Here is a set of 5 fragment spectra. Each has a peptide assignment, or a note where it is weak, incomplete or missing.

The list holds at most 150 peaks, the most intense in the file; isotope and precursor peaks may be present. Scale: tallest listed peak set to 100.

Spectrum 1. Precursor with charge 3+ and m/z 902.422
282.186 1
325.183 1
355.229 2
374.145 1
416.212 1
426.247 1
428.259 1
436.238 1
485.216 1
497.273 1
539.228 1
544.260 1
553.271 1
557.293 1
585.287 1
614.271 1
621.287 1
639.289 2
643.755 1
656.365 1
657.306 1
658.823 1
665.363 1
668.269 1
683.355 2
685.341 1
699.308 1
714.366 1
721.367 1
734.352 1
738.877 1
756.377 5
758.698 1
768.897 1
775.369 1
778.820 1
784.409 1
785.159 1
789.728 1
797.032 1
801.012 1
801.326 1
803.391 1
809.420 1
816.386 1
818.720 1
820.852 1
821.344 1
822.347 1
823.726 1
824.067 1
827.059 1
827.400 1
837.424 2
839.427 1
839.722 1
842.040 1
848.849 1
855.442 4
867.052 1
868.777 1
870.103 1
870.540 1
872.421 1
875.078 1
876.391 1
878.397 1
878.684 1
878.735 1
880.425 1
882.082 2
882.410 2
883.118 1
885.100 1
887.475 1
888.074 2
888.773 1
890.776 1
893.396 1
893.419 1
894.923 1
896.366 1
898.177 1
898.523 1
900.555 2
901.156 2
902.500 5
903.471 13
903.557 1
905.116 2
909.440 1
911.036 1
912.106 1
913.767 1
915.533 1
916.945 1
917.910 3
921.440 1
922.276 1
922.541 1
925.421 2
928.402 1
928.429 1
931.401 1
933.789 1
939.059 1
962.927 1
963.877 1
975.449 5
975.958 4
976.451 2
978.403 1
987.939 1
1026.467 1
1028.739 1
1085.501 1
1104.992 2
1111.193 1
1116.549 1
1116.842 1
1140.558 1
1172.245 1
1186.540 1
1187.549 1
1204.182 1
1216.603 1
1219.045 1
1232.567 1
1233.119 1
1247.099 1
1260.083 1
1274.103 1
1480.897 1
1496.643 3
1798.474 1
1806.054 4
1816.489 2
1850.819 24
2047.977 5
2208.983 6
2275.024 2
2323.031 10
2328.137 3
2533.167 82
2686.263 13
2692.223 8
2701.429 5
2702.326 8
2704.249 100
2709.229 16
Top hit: ATPLNC[Carbamidomethyl]VVPLGSPLN[Deamidated]HGC[Carbamidomethyl]GTM[Oxidation]YSSR [moderate]
Annotation: 2533.167 y23, 1850.819 y17, 2323.031 y21, 2208.983 y20, 756.377 b7, 975.449 y18++, 855.442 b8, 975.958 y18++ M+1, 1496.643 y13, 837.424 b8-H2O, 1104.992 y20++, 683.355 PLNC[Carbamidomethyl]VV internal, 639.289 b6-H2O, 657.306 b6, 485.216 PLNC[Carbamidomethyl] internal, 497.273 b5, 643.755 y11++, 820.852 y15++

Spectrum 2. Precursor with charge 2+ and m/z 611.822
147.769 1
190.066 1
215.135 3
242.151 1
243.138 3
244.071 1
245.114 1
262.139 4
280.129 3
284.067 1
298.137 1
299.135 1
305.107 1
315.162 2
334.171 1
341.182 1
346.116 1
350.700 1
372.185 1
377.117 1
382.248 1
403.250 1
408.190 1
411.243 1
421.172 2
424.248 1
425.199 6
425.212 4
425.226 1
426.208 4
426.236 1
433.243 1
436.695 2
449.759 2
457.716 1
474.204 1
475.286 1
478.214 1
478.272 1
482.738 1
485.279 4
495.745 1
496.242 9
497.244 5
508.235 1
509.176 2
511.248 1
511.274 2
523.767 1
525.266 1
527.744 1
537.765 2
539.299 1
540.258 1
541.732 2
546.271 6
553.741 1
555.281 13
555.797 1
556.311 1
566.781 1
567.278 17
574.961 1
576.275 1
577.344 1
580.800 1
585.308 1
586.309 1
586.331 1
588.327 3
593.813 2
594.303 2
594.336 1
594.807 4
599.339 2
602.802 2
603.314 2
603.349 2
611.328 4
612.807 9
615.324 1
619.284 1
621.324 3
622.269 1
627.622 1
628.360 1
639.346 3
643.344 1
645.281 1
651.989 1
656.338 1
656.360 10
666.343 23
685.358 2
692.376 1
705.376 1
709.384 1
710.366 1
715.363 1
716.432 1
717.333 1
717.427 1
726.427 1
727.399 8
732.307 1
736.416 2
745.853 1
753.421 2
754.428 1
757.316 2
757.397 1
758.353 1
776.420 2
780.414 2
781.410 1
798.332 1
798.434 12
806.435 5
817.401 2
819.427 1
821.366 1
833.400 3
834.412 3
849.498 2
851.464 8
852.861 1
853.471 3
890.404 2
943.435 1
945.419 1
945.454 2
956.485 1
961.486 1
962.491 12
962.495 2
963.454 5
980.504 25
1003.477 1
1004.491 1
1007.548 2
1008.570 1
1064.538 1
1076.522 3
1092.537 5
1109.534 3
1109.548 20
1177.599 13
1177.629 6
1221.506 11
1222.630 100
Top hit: LEEK[Carbamidomethyl]VAAYDK [moderate]
Annotation: 1222.630 p, 980.504 y8, 666.343 y6, 1109.548 y9, 567.278 y5, 555.281 y9++, 798.434 b7, 656.360 b5, 496.242 y4, 727.399 b6, 851.464 y7, 425.199 y3, 546.271 y9-H2O++, 497.244 y4 M+1, 1092.537 y9-NH3, 262.139 y2, 243.138 b2, 1076.522 b9, 639.346 b5-NH3, 215.135 a2, 603.314 p-NH3++, 962.495 y8-H2O, 780.414 b7-H2O, 421.172 AAYD internal, 426.236 y7++, 540.258 b4-NH3, 781.410 b7-H2O M+1, 710.366 b6-NH3, 245.114 y2-NH3, 242.151 VAA internal, 961.486 b8, 709.384 b6-H2O

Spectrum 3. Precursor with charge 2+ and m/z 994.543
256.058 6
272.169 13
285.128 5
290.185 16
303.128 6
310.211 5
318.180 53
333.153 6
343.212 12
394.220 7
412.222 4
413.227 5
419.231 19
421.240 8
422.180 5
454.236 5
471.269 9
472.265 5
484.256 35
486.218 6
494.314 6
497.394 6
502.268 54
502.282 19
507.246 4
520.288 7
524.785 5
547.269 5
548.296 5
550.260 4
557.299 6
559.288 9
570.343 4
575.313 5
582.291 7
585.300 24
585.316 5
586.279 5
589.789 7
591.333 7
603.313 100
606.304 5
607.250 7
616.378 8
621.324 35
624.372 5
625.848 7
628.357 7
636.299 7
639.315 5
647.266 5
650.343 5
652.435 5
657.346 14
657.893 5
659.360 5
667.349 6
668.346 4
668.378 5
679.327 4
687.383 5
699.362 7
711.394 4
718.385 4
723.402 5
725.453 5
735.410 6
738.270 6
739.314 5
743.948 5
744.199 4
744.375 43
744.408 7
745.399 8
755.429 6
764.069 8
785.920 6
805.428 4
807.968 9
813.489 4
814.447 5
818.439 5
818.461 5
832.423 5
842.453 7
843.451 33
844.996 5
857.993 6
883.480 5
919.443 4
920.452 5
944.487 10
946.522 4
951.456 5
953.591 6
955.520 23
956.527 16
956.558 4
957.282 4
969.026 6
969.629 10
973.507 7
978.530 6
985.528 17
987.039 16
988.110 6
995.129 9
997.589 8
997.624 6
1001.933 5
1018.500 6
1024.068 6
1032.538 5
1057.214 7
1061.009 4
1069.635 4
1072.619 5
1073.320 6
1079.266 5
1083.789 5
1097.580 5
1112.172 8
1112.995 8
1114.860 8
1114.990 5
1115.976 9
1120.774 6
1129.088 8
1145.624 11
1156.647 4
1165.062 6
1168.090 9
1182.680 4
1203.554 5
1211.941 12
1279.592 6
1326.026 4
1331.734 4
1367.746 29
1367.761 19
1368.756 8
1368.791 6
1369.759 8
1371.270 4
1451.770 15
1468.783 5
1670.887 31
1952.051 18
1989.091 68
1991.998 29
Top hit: [Carbamidomethyl]-FLTTTPNSLLVSWQAPR [moderate]
Annotation: 603.313 b5-H2O, 502.268 b4-H2O, 318.180 b2, 744.375 y6, 621.324 b5, 843.451 y7, 1670.887 y15, 1367.746 y12, 419.231 b3, 985.528 p-H2O++, 290.185 a2, 1451.770 y13-NH3, 657.346 y5, 272.169 y2, 343.212 y3, 1145.624 b10, 471.269 y4, 1369.759 y12 M+2, 1368.756 y12 M+1, 883.480 y16-H2O++, 624.372 PNSLLV internal, 454.236 y4-NH3, 832.423 b7, 1468.783 y13, 1032.538 b9, 718.385 b6, 1331.734 b12, 412.222 PNSL internal, 1069.635 y9, 919.443 b8, 1156.647 y10

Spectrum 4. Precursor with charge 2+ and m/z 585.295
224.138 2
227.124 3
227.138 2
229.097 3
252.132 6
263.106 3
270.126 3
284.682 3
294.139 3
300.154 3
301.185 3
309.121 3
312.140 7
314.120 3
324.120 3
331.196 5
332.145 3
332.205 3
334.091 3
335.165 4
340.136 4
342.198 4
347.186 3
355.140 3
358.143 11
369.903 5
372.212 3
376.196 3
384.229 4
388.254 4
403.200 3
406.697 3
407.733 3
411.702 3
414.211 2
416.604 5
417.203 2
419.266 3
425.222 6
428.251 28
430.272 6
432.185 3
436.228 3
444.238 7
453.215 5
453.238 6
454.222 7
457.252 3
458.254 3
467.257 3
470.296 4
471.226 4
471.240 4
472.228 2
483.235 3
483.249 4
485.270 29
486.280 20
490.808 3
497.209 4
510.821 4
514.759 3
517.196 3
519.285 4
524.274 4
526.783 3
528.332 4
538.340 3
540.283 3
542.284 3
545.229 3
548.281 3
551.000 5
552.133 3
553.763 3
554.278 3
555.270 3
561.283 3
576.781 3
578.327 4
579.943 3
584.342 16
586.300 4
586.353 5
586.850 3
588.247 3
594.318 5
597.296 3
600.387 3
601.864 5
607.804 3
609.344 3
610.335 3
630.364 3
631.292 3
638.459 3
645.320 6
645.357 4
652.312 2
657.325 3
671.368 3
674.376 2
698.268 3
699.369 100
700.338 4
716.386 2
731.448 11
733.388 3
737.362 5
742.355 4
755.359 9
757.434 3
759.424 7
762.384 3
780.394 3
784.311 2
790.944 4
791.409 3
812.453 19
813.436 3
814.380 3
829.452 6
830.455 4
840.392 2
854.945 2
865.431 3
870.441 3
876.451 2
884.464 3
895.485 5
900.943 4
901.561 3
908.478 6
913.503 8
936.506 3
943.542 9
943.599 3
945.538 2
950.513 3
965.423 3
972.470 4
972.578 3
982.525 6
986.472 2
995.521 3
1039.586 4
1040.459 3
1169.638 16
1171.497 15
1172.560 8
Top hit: C[Pyro-carbamidomethyl]LTIDVGPPSK [moderate]
Annotation: 699.369 y7, 485.270 y5, 428.251 y4, 812.453 y8, 358.143 b3, 913.503 y9, 895.485 y9-H2O, 453.215 b4-H2O, 331.196 y3, 471.226 b4, 340.136 b3-H2O, 742.355 b7, 229.097 a2, 457.252 y9++, 467.257 y5-H2O, 576.781 p-NH3++, 472.228 b4 M+1

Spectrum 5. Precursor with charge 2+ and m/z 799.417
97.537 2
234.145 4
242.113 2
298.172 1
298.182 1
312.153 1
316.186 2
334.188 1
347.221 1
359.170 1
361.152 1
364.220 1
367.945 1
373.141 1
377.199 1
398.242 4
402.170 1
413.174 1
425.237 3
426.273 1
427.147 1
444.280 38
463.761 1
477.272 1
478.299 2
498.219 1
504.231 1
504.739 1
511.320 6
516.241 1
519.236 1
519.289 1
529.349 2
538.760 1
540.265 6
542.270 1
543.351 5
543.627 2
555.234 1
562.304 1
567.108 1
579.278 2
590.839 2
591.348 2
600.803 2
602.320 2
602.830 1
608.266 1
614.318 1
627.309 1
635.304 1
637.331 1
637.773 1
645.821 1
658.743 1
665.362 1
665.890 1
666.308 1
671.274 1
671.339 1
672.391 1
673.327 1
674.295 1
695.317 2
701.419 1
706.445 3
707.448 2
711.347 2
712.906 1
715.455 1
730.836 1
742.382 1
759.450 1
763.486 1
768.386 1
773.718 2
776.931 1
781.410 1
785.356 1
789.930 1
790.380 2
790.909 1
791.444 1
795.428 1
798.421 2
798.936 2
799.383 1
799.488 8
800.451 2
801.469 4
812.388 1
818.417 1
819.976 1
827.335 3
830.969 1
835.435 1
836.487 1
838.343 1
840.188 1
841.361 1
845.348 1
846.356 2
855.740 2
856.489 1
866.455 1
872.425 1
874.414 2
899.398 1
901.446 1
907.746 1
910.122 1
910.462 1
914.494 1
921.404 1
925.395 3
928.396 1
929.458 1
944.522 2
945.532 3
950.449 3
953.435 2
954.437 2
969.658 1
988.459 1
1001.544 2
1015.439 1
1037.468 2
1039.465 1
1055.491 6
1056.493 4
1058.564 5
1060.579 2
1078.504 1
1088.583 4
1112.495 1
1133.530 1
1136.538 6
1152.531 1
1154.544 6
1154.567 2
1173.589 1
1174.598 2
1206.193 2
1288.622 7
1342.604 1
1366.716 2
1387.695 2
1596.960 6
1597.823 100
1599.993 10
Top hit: PLVDDGGWNTVPISK [very strong]
Protein: Eukaryotic translation initiation factor 4 gamma 1 (Eif4g1, Q6NZJ6) | Specificity: one end was not made by the enzyme | Stretches of unproven order: P1-L2, W8-T10, P12-I13, S14-K15
Annotation: 1597.823 p, 444.280 y4, 1288.622 y12, 1136.538 b11-H2O, 540.265 b5, 1055.491 b10, 1154.544 b11, 543.351 y5, 1058.564 y10, 1056.493 b10 M+1, 234.145 y2, 425.237 b4, 1037.468 b10-H2O, 944.522 y8, 1174.598 y11 M+1, 1001.544 y9, 579.278 b6-H2O, 1387.695 y13, 1173.589 y11, 463.761 y8-H2O++, 742.382 y14-NH3++, 790.909 p-NH3++, 426.273 y4-H2O

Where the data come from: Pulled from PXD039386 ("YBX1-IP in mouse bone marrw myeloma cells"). The sample was obtained from Mus musculus. The sample: material: bone marrow myeloma cells; treatment: immunoprecipitation with anti-YBX1 antibody; extract: YBX1 immunoprecipitate, in-gel trypsin digest. The digestion used trypsin. Spectra were acquired by CID fragmentation; the instrument was Q Exactive HF.